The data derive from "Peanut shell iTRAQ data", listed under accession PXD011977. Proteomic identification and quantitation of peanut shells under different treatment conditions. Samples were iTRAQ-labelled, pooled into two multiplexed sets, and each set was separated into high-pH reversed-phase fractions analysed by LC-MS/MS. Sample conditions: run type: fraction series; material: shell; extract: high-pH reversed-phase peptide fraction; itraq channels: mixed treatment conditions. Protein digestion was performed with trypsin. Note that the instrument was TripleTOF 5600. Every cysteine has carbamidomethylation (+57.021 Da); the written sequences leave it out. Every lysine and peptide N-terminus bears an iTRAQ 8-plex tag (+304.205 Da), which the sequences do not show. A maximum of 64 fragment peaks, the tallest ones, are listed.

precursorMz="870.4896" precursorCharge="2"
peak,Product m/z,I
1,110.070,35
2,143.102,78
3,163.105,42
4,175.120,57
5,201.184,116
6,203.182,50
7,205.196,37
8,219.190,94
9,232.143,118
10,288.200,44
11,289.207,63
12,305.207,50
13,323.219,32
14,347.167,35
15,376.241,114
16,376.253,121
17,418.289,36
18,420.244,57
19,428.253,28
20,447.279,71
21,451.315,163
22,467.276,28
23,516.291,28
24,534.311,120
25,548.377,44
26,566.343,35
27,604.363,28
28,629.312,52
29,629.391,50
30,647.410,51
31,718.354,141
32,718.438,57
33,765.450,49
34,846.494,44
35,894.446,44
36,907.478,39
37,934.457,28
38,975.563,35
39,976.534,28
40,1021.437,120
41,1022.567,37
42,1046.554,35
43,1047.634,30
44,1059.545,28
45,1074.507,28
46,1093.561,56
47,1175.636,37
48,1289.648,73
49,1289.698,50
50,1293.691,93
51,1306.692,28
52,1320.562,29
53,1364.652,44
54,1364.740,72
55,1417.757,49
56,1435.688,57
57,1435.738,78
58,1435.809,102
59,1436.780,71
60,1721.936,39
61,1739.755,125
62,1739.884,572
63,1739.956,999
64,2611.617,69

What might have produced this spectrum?
* AASLAQEAQDK (confident)

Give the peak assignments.
- y1, 451.315
- y2, 566.343
- y4, 765.450
- y7, 1093.561
- y9, 1293.691
- y10, 1364.740
- b1, 376.253
- b2, 447.279
- b3, 534.311
- b4, 647.410
- b5, 718.438
- b6, 846.494
- b10, 1289.648
- b4-H2O, 629.391

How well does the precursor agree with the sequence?
Calculation gives m/z 870.4910, hence an error of -1.6 ppm.

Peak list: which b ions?
b1, b2, b3, b4, b5, b6 and b10.